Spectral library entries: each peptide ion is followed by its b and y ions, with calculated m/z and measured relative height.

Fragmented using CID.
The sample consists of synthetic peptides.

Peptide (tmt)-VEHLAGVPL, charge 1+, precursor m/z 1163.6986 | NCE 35
458.281/2% <b_2>; 595.340/4% <b_3>; 708.424/8% <b_4>; 779.461/8% <b_5>; 836.483/18% <b_6>
935.551/100% <b_7>; 1032.604/2% <b_8>

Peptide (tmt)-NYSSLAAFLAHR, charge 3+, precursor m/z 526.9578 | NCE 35
156.593/2% <y_2 2+>; 175.119/11% <y_1>; 192.111/2% <y_3 2+>; 248.653/14% <y_4 2+>; 312.178/25% <y_2>
322.187/30% <y_5 2+>; 344.213/4% <b_1>; 357.706/23% <y_6 2+>; 383.215/94% <y_3>; 393.224/21% <y_7 2+>
449.767/7% <y_8 2+>; 493.283/10% <y_9 2+>; 496.299/85% <y_4>; 507.276/9% <b_2>; 594.308/10% <b_3>
618.330/1% <y_11 2+>; 643.367/100% <y_5>; 681.341/51% <b_4>; 702.877/25% <b_11 2+>; 714.405/67% <y_6>
785.442/40% <y_7>; 794.425/42% <b_5>; 865.462/30% <b_6>; 898.526/1% <y_8>; 936.499/42% <b_7>
985.558/1% <y_9>; 1083.567/7% <b_8>; 1267.688/2% <b_10>

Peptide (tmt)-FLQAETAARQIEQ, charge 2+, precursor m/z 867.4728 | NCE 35
377.239/41% <b_1>; 389.203/5% <y_3>; 458.746/2% <y_8 2+>; 490.323/32% <b_2>; 517.262/5% <y_4>
523.267/5% <y_9 2+>; 609.346/34% <b_9 2+>; 618.381/66% <b_3>; 622.815/12% <y_11 2+>; 673.363/29% <y_5>
679.357/22% <y_12 2+>; 689.418/29% <b_4>; 729.917/17% <b_11 2+>; 744.400/51% <y_6>; 794.438/17% <b_12 2+>
815.437/39% <y_7>; 818.461/100% <b_5>; 916.485/51% <y_8>; 919.509/32% <b_6>; 990.546/27% <b_7>
1045.527/39% <y_9>; 1061.583/22% <b_8>; 1116.564/49% <y_10>; 1217.684/10% <b_9>; 1244.623/41% <y_11>
1345.743/5% <b_10>; 1357.707/46% <y_12>

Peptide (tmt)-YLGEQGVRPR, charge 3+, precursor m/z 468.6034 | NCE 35
175.119/4% <y_1>; 264.174/1% <y_4 2+>; 272.172/11% <y_2>; 292.685/3% <y_5 2+>; 356.714/100% <y_6 2+>
393.234/9% <b_1>; 421.236/1% <y_7 2+>; 428.273/3% <y_3>; 449.746/5% <y_8 2+>; 506.318/23% <b_2>
527.341/1% <y_4>; 563.339/15% <b_3>; 584.363/3% <y_5>; 615.346/7% <b_9 2+>; 692.382/54% <b_4>
712.421/1% <y_6>; 820.440/2% <b_5>; 877.462/3% <b_6>

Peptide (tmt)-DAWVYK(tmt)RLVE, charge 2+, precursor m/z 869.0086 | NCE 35
345.197/8% <b_1>; 416.234/4% <b_2>; 516.314/2% <y_4>; 602.314/6% <b_3>; 611.355/3% <b_6 2+>
661.395/1% <y_8 2+>; 689.406/16% <b_7 2+>; 696.914/100% <y_9 2+>; 701.382/6% <b_4>; 745.948/21% <b_8 2+>
795.482/42% <b_9 2+>; 873.572/1% <y_5>; 1036.635/9% <y_6>; 1135.704/7% <y_7>; 1221.703/2% <b_6>
1321.783/4% <y_8>; 1377.804/2% <b_7>; 1392.820/9% <y_9>

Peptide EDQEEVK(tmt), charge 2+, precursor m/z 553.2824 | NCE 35
373.135/3% <b_3>; 376.276/100% <y_1>; 431.248/8% <y_5 2+>; 475.344/50% <y_2>; 502.178/6% <b_4>
604.387/20% <y_3>; 631.221/12% <b_5>; 730.289/22% <b_6>; 733.429/11% <y_4>

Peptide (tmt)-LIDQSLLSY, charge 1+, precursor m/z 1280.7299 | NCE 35
456.338/8% <b_2>; 571.365/66% <b_3>; 699.424/24% <b_4>; 786.456/49% <b_5>; 899.540/82% <b_6>
1012.624/100% <b_7>; 1099.656/56% <b_8>

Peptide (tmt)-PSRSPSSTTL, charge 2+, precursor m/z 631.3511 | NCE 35
233.150/12% <y_2>; 334.197/2% <y_3>; 377.724/2% <b_5 2+>; 414.255/7% <b_2>; 421.229/13% <y_4>
464.756/17% <b_7 2+>; 468.243/2% <y_9 2+>; 508.261/3% <y_5>; 515.280/36% <b_8 2+>; 565.804/100% <b_9 2+>
570.356/24% <b_3>; 605.314/32% <y_6>; 657.388/13% <b_4>; 692.346/8% <y_7>; 841.473/6% <b_6>
848.447/5% <y_8>; 928.505/9% <b_7>; 935.479/7% <y_9>; 1029.553/13% <b_8>; 1130.600/3% <b_9>

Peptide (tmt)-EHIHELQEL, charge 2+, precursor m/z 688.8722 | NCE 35
359.213/4% <b_1>; 373.711/5% <b_4 2+>; 389.203/2% <y_3>; 438.232/21% <b_5 2+>; 494.774/30% <b_6 2+>
496.272/8% <b_2>; 502.287/4% <y_4>; 509.769/1% <y_8 2+>; 558.804/89% <b_7 2+>; 609.356/34% <b_3>
623.325/100% <b_8 2+>; 631.330/11% <y_5>; 746.415/18% <b_4>; 768.389/12% <y_6>; 875.457/21% <b_5>
881.473/2% <y_7>; 988.541/22% <b_6>; 1018.532/2% <y_8>; 1116.600/1% <b_7>

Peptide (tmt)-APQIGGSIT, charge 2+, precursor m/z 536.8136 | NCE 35
233.150/17% <y_2>; 301.207/33% <b_1>; 320.182/17% <y_3>; 377.203/50% <y_4>; 434.225/33% <y_5>
526.319/33% <b_3>; 547.309/33% <y_6>; 639.403/50% <b_4>; 696.424/33% <b_5>; 753.446/17% <b_6>
772.420/33% <y_8>; 840.478/100% <b_7>